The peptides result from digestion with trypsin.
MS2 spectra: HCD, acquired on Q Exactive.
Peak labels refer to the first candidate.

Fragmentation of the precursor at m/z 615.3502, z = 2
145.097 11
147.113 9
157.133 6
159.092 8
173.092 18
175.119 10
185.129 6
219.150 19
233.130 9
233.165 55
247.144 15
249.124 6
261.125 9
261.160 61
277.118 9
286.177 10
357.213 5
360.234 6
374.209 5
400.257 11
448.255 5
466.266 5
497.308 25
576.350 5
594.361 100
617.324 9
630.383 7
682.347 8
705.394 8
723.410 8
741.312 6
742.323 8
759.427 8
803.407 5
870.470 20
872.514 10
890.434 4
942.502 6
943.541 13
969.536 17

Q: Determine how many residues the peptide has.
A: A total of 11 residues.

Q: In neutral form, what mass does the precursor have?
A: Taking the proton mass 1.00728 off the m/z and then multiplying by 2 gives 1228.686 Da.

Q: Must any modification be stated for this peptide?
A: No, there is none to report.

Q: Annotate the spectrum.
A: 147.113 [y1], 400.257 [y4], 497.308 [y5], 594.361 [y6], 723.410 [y7], 870.470 [y8], 969.536 [y9], 261.160 [b2], 286.177 [y3-NH3], 705.394 [y7-H2O], 233.165 [a2], 219.150 [int FV-CO], 247.144 [int FV], 249.124 [int FE-CO], 277.118 [int FE], 448.255 [int PPPGV]

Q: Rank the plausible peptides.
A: IFVFEPPPGVK (99%)

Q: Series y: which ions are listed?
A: y1, y4, y5, y6, y7, y8 and y9.

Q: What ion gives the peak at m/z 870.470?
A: It is y8 at m/z 870.470: the last 8 residues (FEPPPGVK), charge 1+.